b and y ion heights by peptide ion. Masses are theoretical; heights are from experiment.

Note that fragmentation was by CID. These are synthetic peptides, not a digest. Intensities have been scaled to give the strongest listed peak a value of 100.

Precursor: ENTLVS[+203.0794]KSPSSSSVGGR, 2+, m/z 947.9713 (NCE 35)
(289.162 1)(y3)  (458.225 3)(b4)  (475.262 2)(y5)  (524.773 2)(y11++)  (557.293 4)(b5)
(562.294 2)(y6)  (649.326 2)(y7)  (719.363 2)(y13++)  (754.360 3)(b13++)  (775.905 2)(y14++)
(803.894 4)(b14++)  (826.429 7)(y15++)  (833.411 22)(y9)  (883.450 10)(y16++)  (920.443 100)(y10)
(1048.538 3)(y11)  (1062.531 2)(b8)  (1338.650 7)(y12)  (1437.718 4)(y13)

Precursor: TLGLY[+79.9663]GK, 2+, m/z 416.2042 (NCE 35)
(215.139 30)(b2)  (272.160 3)(b3)  (365.680 1)(y6++)  (385.245 5)(b4)  (447.164 8)(y3)
(560.248 3)(y4)  (617.269 100)(y5)

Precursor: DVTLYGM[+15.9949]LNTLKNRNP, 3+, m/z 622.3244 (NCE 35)
(215.103 5)(b2)  (316.150 6)(b3)  (421.746 2)(y7++)  (429.234 6)(b4)  (478.767 4)(y8++)
(500.258 1)(y4)  (535.309 2)(y9++)  (592.298 11)(b5)  (608.827 4)(y10++)  (628.353 1)(y5)
(637.338 49)(y11++)  (718.869 100)(y12++)  (775.411 26)(y13++)  (818.430 3)(b14++)  (825.935 78)(y14++)
(875.451 4)(b15++)

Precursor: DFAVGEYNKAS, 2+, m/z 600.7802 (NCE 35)
(263.103 10)(b2)  (305.182 1)(y3)  (334.140 20)(b3)  (356.169 3)(y6++)  (384.680 2)(y7++)
(419.225 5)(y4)  (433.208 16)(b4)  (434.214 6)(y8++)  (469.733 9)(y9++)  (490.230 6)(b5)
(512.740 22)(b9++)  (543.267 7)(y10++)  (548.259 100)(b10++)  (582.288 45)(y5)  (619.272 8)(b6)
(711.331 4)(y6)  (768.352 39)(y7)  (782.336 21)(b7)  (867.421 11)(y8)  (896.378 4)(b8)
(938.458 6)(y9)  (1024.473 13)(b9)  (1095.510 9)(b10)

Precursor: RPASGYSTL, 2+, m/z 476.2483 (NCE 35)
(233.150 43)(y2)  (254.161 11)(b2)  (316.661 4)(b6++)  (320.182 15)(y3)  (325.198 9)(b3)
(360.177 4)(b7++)  (410.701 100)(b8++)  (412.230 9)(b4)  (469.252 4)(b5)  (540.266 2)(y5)
(627.298 4)(y6)  (632.315 68)(b6)  (698.336 4)(y7)  (719.347 66)(b7)  (820.395 96)(b8)

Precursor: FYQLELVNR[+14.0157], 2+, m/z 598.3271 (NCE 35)
(189.135 7)(y1)  (303.178 45)(y2)  (311.139 28)(b2)  (402.246 68)(y3)  (439.198 48)(b3)
(443.261 51)(y7++)  (515.330 74)(y4)  (524.793 21)(y8++)  (552.282 50)(b4)  (644.373 100)(y5)
(681.324 28)(b5)  (757.457 99)(y6)  (794.408 39)(b6)  (885.515 97)(y7)  (893.477 39)(b7)
(1007.520 8)(b8)  (1048.579 3)(y8)

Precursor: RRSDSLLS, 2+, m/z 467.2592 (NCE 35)
(219.134 8)(y2)  (258.138 75)(b4++)  (301.654 10)(b5++)  (313.210 6)(b2)  (358.196 41)(b6++)
(389.209 4)(y7++)  (400.242 6)(b3)  (414.738 100)(b7++)  (419.250 4)(y4)  (515.268 12)(b4)
(715.385 6)(b6)